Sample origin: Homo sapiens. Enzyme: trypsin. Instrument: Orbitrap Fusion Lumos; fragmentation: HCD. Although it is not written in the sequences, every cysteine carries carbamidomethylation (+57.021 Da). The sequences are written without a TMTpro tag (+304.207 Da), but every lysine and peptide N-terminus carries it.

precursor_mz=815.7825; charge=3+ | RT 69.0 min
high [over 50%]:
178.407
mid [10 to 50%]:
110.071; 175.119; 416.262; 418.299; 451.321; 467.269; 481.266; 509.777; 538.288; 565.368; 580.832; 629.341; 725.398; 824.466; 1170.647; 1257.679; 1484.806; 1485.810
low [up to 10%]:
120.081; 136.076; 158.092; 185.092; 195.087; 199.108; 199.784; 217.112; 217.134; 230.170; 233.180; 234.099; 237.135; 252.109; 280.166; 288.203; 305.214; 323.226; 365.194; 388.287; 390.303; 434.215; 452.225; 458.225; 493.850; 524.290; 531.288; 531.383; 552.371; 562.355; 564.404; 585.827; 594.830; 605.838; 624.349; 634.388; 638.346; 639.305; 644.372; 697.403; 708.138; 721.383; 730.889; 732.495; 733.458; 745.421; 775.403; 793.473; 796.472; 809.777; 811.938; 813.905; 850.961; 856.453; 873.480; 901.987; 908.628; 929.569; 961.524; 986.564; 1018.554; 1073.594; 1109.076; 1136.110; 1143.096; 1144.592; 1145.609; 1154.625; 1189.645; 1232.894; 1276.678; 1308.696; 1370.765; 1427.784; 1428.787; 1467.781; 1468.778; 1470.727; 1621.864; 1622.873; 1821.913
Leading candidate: IFCVHGGLSPSIQTLDQIR
Conf.: 0.99
Runners-up: none
Monoisotopic mass: 2444.3171 Da
Mass error: +3.5 ppm
Matched intensity: 67%
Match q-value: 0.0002
Source protein: Serine/threonine-protein phosphatase 4 catalytic subunit (PPP4C, P60510)
Residues: 160-178
Order not fixed by the main ion series: none
Marked peaks:
imm. H 110.071
imm. F 120.081
y1-NH3 158.092
y1 175.119
SP internal 185.092
HG internal 195.087
VH internal 237.135
HGG internal 252.109
y2 288.203
tag ion 305.214
HGGL internal 365.194
a1 390.303
y3 416.262
b1 418.299
QTLD internal 458.225
b5++ 481.266
b6++ 509.777
y4 531.288
b7++ 538.288
b2 565.368
y10++ 585.827
b8++ 594.830
y11++ 629.341
b9++ 638.346
y5 644.372
a3 697.403
b11-H2O++ 721.383
b3 725.398
y6 745.421
a4 796.472
precursor-H2O+++ 809.777
b4 824.466
b13++ 850.961
y7-NH3 856.453
y7 873.480
b5 961.524
y8 986.564
b6 1018.554
y9 1073.594
b18++ 1136.110
y10 1170.647
y11 1257.679
y12 1370.765
y13 1427.784
y13 isotope 1428.787
y14-NH3 1467.781
y14-NH3 isotope 1468.778
y14 1484.806
y14 isotope 1485.810
y15 1621.864
y15 isotope 1622.873